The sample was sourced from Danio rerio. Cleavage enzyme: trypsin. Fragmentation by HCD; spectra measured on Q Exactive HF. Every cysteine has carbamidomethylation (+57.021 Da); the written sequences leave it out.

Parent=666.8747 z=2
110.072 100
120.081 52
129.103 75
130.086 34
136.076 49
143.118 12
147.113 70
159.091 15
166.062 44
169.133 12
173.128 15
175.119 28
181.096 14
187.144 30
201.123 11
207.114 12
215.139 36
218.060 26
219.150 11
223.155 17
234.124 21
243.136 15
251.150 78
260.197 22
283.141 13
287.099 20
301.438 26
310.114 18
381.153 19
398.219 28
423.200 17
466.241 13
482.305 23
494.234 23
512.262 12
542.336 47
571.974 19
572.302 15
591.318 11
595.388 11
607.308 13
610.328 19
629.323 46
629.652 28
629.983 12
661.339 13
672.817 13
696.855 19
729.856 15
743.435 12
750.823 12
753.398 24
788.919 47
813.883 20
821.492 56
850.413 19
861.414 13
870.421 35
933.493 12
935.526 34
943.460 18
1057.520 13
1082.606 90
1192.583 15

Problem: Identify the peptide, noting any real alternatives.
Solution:
#1 IHFNPELPPLR (very high)

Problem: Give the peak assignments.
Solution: 110.072 [imm H], 120.081 [imm F], 175.119 [y1], 223.155 [a2], 251.150 [b2], 398.219 [b3], 466.241 [b8-NH3²⁺], 482.305 [y4], 512.262 [b4], 595.388 [y5], 610.328 [y10²⁺], 821.492 [y7], 935.526 [y8], 1082.606 [y9]